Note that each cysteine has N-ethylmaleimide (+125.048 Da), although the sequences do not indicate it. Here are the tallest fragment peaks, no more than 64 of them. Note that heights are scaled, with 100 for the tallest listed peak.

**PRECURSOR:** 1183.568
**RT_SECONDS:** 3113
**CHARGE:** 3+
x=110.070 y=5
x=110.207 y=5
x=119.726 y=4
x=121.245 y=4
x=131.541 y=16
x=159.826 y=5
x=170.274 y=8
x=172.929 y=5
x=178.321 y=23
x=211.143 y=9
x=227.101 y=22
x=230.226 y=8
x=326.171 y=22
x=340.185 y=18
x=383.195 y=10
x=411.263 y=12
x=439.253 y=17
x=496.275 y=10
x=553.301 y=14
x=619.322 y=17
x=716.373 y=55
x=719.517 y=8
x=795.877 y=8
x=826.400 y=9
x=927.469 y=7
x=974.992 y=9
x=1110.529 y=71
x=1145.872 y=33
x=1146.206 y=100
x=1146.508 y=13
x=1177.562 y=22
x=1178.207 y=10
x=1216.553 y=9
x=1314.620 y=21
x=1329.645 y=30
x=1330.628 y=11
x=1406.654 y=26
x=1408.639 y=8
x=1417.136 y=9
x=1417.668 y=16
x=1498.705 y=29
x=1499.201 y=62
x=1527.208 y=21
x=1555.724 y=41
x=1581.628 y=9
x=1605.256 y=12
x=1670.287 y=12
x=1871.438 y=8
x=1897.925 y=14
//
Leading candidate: IPEVGGPSPSPSSHPGPAPSISGTSTYSSNPPPSYR 0.90
PTMs: none
Formula: C155H234N42O54
Calculated monoisotopic mass: 3547.6856 Da
Explained intensity: 76%
Cleavages seen: 13 of 35
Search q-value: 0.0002
Taxon: Rhodotorula toruloides
Observed mass: 3547.682 Da
Residues the ladder does not order: P7-S8, P9-S10, P11-H14, P15-A18, P19-I21, S22-N30, P32-R36
Fragment assignments: Imm-H at 110.070; b2 at 211.143; int(PE) at 227.101; int(PEV) at 326.171; b3 at 340.185; int(PEVG) at 383.195; b4 at 439.253; b5 at 496.275; b6 at 553.301; y5 at 619.322; y6 at 716.373; b18 2+ at 826.400; b21 2+ at 974.992; y22 2+ at 1110.529; y35 3+ at 1145.872; y35 3+ iso1 at 1146.206; p-H2O 3+ at 1177.562; y26 2+ at 1314.620; b14 at 1329.645; y28 2+ at 1406.654; b30-NH3 2+ at 1408.639; y30 2+ at 1498.705; y30 2+ iso1 at 1499.201; y31 2+ at 1527.208; y32 2+ at 1555.724; y33 2+ at 1605.256

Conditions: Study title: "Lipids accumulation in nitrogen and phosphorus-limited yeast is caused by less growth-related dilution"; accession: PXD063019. Species listed for the study: Yarrowia lipolytica and Rhodotorula toruloides. Sample conditions: strain: IFO0880; material: cells; method: label-free data-dependent acquisition, Orbitrap Fusion Lumos. Proteins were subjected to digestion with trypsin. Fragment ions were generated by HCD.